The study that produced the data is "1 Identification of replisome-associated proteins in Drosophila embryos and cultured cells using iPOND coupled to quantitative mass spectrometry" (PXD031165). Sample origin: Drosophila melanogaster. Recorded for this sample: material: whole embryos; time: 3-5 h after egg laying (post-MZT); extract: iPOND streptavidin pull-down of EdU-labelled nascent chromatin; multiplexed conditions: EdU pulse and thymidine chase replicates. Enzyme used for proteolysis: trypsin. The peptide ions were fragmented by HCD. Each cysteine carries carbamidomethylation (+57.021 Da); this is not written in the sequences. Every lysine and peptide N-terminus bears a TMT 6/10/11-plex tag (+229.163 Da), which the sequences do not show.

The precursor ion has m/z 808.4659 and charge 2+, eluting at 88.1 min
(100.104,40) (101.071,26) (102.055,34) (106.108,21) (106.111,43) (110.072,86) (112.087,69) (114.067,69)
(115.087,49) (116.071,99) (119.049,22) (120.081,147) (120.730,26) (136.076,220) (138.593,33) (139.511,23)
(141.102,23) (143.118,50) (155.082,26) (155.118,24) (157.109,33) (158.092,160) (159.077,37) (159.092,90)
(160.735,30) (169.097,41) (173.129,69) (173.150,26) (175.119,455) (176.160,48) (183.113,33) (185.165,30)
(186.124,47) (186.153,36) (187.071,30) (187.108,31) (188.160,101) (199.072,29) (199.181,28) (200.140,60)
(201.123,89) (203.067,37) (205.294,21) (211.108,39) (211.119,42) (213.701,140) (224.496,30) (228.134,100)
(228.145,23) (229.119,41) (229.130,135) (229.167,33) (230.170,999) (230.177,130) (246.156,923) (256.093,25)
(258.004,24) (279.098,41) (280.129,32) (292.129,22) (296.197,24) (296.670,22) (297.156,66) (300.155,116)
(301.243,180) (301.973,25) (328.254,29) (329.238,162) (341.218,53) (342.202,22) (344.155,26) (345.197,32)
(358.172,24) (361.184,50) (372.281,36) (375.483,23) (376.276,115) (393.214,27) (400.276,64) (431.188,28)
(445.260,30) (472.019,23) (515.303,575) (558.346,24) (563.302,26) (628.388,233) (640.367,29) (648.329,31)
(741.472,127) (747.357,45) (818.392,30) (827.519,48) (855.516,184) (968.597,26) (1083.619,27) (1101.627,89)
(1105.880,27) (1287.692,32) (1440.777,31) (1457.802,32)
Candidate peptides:
1) VADLLNISISDAR (0.99)
Mods: only the fixed ones; Elemental formula: C67[13C]4H123N18[15N]O23; Monoisotopic mass: 1614.9144 Da; Precursor error: +1.8 ppm; Matched intensity: 65%; Backbone bonds with an ion: 10 of 12; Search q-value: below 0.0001; Order not shown by the fragments: S8-S10
Labelled peaks:
intact tag	230.170
y2	246.156
b3	515.303
y1	175.119
b4	628.388
b6	855.516
a1	301.243
b1	329.238
y1-NH3	158.092
y2-NH3	229.130
b5	741.472
int. ADL	300.155
int. LN	228.134
int. IS	201.123
y10	1101.627
int. IS-CO	173.129
imm(R-NH3)	112.087
b2	400.276
int. LN-CO	200.140
int. LLN	341.218
y3	361.184
a6	827.519
int. DL	229.119
int. AD-CO	159.077
int. SD	203.067
a2	372.281
int. IS-H2O	183.113
y1-H2O	157.109
y12	1287.692
y6	648.329
int. AD	187.071
y4-NH3	431.188
y10-H2O	1083.619
y3-NH3	344.155
b7	968.597
y2-H2O	228.145
int. DLL	342.202